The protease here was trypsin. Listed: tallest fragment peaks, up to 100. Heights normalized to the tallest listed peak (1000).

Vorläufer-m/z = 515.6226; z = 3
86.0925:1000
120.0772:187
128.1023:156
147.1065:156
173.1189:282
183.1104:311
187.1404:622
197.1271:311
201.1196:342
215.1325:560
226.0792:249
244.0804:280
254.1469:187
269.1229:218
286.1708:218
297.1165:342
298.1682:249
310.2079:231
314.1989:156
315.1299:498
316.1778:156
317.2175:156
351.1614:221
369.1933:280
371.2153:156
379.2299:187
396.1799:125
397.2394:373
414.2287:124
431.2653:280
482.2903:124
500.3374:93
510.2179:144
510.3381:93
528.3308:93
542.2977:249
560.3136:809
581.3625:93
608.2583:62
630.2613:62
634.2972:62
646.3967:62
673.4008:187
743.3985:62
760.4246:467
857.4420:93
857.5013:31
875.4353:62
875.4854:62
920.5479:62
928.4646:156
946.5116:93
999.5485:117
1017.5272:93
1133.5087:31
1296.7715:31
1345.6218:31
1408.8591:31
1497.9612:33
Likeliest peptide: VTITIAADSIENAVK
P(correct): 0.99
Other contenders: n/a
PTMs: none | Calculated mass: 1543.8457 Da | Error: +0.2 ppm | Explained intensity: 43% | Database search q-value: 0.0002
Interpreted peaks:
mz,ion
560.3136,y5
315.1299,int. ENA
760.4246,y7
397.2394,b4-H2O
201.1196,b2
297.1165,int. ENA-H2O
183.1104,b2-H2O
431.2653,y4
542.2977,y5-H2O
673.4008,y6
314.1989,b3
317.2175,y3
928.4646,y9-H2O
414.2287,y4-NH3
999.5485,y10-H2O
528.3308,b5
510.3381,b5-H2O
581.3625,b6-H2O
857.4420,y8-H2O
946.5116,y9
1017.5272,y10
743.3985,y7-NH3
875.4353,y8